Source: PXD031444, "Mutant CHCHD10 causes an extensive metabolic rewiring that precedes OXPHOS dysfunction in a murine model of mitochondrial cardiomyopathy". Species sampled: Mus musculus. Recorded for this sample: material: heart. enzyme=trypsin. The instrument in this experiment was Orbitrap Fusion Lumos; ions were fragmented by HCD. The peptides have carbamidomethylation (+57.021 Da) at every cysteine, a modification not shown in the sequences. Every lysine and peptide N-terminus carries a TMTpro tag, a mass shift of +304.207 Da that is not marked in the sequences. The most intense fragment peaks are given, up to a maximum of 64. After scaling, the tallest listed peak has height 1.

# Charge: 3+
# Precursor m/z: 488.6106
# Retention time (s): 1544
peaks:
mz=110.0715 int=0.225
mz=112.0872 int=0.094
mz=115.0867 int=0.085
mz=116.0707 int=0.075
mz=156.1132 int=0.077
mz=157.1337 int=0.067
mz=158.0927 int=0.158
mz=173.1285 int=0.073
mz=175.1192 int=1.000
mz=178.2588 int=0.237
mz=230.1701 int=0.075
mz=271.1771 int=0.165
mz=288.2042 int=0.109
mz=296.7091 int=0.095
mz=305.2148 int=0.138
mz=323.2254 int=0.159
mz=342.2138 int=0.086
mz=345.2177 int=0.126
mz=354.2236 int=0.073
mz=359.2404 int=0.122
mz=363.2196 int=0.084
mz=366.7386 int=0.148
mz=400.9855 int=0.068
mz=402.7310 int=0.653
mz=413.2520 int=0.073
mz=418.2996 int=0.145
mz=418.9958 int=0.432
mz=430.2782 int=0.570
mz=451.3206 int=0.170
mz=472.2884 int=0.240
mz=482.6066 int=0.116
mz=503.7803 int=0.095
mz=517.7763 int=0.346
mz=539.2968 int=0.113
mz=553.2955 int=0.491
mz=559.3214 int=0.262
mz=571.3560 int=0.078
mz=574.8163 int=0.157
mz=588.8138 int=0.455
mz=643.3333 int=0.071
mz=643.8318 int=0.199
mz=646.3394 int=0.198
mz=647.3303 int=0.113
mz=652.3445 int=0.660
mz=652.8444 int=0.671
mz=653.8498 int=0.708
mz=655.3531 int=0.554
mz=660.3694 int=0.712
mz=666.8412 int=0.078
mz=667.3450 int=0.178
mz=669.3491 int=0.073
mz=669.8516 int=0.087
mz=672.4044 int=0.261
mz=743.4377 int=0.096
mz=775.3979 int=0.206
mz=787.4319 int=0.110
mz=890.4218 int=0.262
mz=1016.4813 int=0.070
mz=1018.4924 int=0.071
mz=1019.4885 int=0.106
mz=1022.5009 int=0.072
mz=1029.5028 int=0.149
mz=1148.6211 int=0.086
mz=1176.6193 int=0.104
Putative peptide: LRDDTEAAIR
Assignment confidence: 99%
PTMs: only the fixed ones
Calculated mass: 1462.8064 Da
Mass error: +2.4 ppm
Matched intensity: 51%
Backbone bonds with an ion: 9 of 9
Species: Mus musculus
Stretches of unproven order: none
Annotated peaks: immonium R-17 112.0872; y1-17 158.0927; y1 175.1192; y2-17 271.1771; y2 288.2042; intact tag 305.2148; y3-17 342.2138; b3^2 345.2177; y3 359.2404; b4^2 402.7310; y4-17 413.2520; b1 418.2996; y4 430.2782; prec-18^3 482.6066; b6^2 517.7763; b7^2 553.2955; y5 559.3214; b8^2 588.8138; y6 660.3694; b3-17 672.4044; y7 775.3979; b4-17 787.4319; y8 890.4218; y9-17 1029.5028; a8 1148.6211; b8 1176.6193